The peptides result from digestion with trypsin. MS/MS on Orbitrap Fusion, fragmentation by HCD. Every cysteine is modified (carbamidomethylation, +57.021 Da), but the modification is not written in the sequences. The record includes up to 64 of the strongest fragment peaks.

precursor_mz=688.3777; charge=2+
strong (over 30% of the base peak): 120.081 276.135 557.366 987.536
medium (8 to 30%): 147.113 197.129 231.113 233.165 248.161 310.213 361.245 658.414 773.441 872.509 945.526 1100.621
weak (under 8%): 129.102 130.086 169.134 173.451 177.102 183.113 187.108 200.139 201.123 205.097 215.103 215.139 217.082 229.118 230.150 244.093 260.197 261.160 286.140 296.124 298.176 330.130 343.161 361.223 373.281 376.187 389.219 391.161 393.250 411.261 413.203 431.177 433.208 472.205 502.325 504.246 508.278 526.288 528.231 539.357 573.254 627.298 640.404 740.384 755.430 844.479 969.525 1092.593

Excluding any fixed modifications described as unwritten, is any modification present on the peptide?
No reportable modification.

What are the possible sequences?
  AGFLDVDTPVLTK - 99%

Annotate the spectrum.
120.081 -> imm. F, 129.102 -> y_1-H2O, 130.086 -> y_1-NH3, 147.113 -> y_1, 169.134 -> PV-CO internal, 177.102 -> GF-CO internal, 187.108 -> DV-CO internal, 197.129 -> PV internal, 201.123 -> LD-CO internal, 205.097 -> GF internal, 215.103 -> DV internal, 215.139 -> LT internal, 217.082 -> DT internal, 229.118 -> LD internal, 230.150 -> y_2-H2O, 233.165 -> FL-CO internal, 248.161 -> y_2, 261.160 -> FL internal, 276.135 -> b_3, 298.176 -> TPV internal, 310.213 -> PVL internal, 330.130 -> DVD internal, 361.223 -> a_4, 361.245 -> y_3, 376.187 -> FLD internal, 389.219 -> b_4, 411.261 -> TPVL internal, 413.203 -> VDTP internal, 431.177 -> DVDT internal, 504.246 -> b_5, 539.357 -> y_5-H2O, 557.366 -> y_5, 640.404 -> y_6-H2O, 658.414 -> y_6, 755.430 -> y_7-H2O, 773.441 -> y_7, 872.509 -> y_8, 969.525 -> y_9-H2O, 987.536 -> y_9, 1100.621 -> y_10
Probable co-eluting peptide: GDIFTNEVEIIK (2+, m/z 689.37): 260.197 -> y_2, 286.140 -> b_3, 373.281 -> y_3, 433.208 -> b_4, 502.325 -> y_4, 844.479 -> y_7, 945.526 -> y_8, 1092.593 -> y_9